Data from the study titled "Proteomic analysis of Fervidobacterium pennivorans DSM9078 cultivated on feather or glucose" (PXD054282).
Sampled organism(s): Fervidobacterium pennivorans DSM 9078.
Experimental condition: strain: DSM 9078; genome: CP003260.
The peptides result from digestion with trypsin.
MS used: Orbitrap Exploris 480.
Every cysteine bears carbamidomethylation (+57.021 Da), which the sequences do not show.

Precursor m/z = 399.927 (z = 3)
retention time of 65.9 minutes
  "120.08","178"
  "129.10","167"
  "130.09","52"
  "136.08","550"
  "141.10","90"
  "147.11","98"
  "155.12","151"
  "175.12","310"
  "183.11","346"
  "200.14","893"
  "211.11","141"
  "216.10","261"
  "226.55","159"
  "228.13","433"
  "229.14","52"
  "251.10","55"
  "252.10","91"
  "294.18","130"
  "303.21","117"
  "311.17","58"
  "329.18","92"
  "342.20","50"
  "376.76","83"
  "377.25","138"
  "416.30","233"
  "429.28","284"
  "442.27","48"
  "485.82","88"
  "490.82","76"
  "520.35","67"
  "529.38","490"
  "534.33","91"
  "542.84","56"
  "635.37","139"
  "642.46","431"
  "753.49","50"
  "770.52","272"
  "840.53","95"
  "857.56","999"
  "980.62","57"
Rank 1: INISQILLKR
Match probability: 0.99
PTMs: none
Calculated monoisotopic mass: 1196.7605 Da
Backbone bonds with an ion: 9 of 9
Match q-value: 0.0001
Protein match: Protein-glutamate methylesterase/protein-glutamine glutaminase (cheB, H9UCJ2)
Residues: 135-144
Organism: Fervidobacterium pennivorans
Stretches of unproven order: none
Assignments:
- 175.12: y1
- 200.14: a2
- 211.11: b2-NH3
- 216.10: internal-SQ
- 228.13: b2
- 303.21: y2
- 311.17: internal-ISQ-H2O
- 329.18: internal-ISQ
- 377.25: y6-NH3++
- 416.30: y3
- 429.28: y7++
- 442.27: internal-ISQI
- 485.82: y8++
- 529.38: y4
- 534.33: y9-NH3++
- 542.84: y9++
- 642.46: y5
- 753.49: y6-NH3
- 770.52: y6
- 840.53: y7-NH3
- 857.56: y7